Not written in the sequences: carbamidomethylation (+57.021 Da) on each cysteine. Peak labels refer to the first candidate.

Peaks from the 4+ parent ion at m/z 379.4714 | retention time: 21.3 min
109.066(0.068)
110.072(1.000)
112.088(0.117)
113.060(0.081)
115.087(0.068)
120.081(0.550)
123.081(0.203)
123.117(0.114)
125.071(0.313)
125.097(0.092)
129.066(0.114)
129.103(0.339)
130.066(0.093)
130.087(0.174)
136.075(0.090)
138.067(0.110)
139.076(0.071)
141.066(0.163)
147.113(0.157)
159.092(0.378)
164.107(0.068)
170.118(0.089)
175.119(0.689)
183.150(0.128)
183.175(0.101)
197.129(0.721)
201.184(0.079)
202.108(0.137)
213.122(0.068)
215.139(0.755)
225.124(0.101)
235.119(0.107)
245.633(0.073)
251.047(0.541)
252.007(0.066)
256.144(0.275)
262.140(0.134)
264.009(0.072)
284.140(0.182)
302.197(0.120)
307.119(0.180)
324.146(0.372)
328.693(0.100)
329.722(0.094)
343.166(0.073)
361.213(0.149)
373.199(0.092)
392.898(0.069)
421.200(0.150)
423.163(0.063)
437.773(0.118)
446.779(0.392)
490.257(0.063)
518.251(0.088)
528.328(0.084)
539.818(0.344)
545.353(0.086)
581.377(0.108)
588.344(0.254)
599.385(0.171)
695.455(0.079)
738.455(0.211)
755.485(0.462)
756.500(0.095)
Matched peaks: 110.072 = imm H; 112.088 = imm R-NH3; 159.092 = imm W; 175.119 = y1+; 215.139 = a2+; 225.124 = b2-H2O+; 329.722 = y5++; 421.200 = internal PWH; 437.773 = y7-H2O++; 446.779 = y7++; 518.251 = internal PPWH; 528.328 = y4-NH3+; 539.818 = y8++; 545.353 = y4+; 581.377 = internal PLTIR; 588.344 = y9++; 755.485 = y6+
Sequence: ELPPWHPLTIRR
Conf.: secure, 99%
Precursor error: +3.1 ppm | Matched intensity: 41% | Cleavages seen: 7 of 11 | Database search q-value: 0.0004 | Source protein: TniQ domain-containing protein (NITMOv2_0117, A0A0K2G7H6) | Neutral mass: 1513.856 Da

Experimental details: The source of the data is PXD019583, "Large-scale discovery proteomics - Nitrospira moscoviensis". The material is from Nitrospira moscoviensis. The sample: strain: M-1; genome: NZ_CP011801.1; material: cells; medium: NOB mineral salts medium with nitrite; setting: membrane bioreactor, steady state; extract: membrane protein fraction (DDM solubilised). Proteolysis was carried out with trypsin. The instrument was Q Exactive.